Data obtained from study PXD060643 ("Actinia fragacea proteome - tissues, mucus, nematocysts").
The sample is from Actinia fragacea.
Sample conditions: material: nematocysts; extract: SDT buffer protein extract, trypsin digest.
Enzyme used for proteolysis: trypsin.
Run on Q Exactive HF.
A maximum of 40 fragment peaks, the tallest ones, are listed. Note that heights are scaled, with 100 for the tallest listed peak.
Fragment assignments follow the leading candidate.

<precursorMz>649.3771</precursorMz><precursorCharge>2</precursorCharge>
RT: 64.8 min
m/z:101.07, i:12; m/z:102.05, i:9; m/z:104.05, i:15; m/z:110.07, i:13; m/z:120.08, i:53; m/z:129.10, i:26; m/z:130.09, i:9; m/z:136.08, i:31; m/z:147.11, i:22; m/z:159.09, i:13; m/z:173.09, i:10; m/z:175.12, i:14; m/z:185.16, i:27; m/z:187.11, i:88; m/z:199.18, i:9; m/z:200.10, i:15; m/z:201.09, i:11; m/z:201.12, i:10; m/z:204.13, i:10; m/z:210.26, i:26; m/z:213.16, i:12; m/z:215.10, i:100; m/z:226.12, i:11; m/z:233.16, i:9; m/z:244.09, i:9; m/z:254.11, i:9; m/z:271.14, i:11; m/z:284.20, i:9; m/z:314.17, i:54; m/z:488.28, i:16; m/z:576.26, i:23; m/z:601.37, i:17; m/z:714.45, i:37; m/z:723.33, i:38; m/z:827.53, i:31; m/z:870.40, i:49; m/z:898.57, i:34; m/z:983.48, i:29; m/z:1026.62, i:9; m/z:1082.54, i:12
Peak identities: 175.12: y1 | 488.28: y4 | 601.37: y5 | 714.45: y6 | 827.53: y7 | 898.57: y8 | 1026.62: y9 | 201.09: b2 | 254.11: b3-H2O | 102.05: a1 | 173.09: a2 | 271.14: AAQ internal | 314.17: LAE internal | 101.07: imm(Q)
Top candidate: EAAQAILLAELR
Confidence: confident, 99%
Next best: -
PTMs: none
Molecular formula: C57H100N16O18
Precursor error: -0.4 ppm
From protein: WD repeat-containing protein 7-like (LOC116303047, A0A6P8IMU0)
Measured neutral mass: 1296.740 Da
Order taken from the database: E1-A2, A9-L11